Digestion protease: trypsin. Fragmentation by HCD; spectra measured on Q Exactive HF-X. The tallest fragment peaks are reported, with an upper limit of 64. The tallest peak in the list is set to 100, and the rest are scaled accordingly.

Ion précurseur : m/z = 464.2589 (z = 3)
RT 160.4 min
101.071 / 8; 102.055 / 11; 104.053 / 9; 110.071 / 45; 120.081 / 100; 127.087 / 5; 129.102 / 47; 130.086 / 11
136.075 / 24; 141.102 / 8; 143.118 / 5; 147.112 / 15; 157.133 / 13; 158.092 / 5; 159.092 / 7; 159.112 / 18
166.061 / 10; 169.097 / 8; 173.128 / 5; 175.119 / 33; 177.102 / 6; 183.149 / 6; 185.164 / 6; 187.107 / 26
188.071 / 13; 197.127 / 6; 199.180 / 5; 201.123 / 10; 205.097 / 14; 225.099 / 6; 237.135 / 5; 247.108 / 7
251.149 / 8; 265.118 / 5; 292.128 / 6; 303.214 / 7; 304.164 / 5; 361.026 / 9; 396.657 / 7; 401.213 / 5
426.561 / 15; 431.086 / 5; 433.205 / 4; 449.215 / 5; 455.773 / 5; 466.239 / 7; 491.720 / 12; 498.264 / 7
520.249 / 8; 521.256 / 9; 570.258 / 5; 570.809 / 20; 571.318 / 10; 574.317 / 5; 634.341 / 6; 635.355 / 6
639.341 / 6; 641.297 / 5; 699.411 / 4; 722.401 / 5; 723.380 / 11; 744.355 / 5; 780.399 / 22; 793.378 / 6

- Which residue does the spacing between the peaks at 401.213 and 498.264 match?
  That is a gap of 97.051, so it matches proline (P) (residue mass 97.053).

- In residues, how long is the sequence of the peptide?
  Residues: 11.

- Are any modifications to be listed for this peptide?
  No, there is none to report.

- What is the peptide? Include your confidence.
  IHFRPELPPER
Certainty: confident

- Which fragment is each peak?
  102.055 imm. E | 110.071 imm. H | 120.081 imm. F | 158.092 y(1)-NH3+ | 175.119 y(1)+ | 251.149 b(2)+ | 304.164 y(2)+ | 401.213 y(3)+ | 426.561 y(10)+++ | 498.264 y(4)+ | 570.809 y(9)++ | 634.341 b(5)-NH3+ | 639.341 y(10)++